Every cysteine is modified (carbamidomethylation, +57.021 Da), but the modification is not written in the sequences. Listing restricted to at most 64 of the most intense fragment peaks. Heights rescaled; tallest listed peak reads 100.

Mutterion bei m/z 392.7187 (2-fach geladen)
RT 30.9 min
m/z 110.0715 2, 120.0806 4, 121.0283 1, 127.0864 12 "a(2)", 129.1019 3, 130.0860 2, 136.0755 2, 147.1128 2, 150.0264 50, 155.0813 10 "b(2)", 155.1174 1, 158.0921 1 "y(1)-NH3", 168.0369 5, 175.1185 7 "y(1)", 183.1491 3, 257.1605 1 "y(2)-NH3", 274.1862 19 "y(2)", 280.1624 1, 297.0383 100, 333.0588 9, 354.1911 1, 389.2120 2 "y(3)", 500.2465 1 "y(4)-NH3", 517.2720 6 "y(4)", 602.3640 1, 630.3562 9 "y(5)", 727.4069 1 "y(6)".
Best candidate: GPLQDVR - secure
PTMs: none
Molecular formula: C33H57N11O11
Explained intensity: 27%
Cleavages seen: 6 of 6
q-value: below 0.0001
Protein: Solute-binding protein family 5 domain-containing protein (HMPREF9195_01266, A0AA87NS15)
Measured neutral mass: 783.423 Da
Order taken from the database: none

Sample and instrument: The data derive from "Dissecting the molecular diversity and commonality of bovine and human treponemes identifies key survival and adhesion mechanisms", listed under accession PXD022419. Sample conditions: material: cell pellet. Digestion protease: trypsin. These spectra were measured on Q Exactive.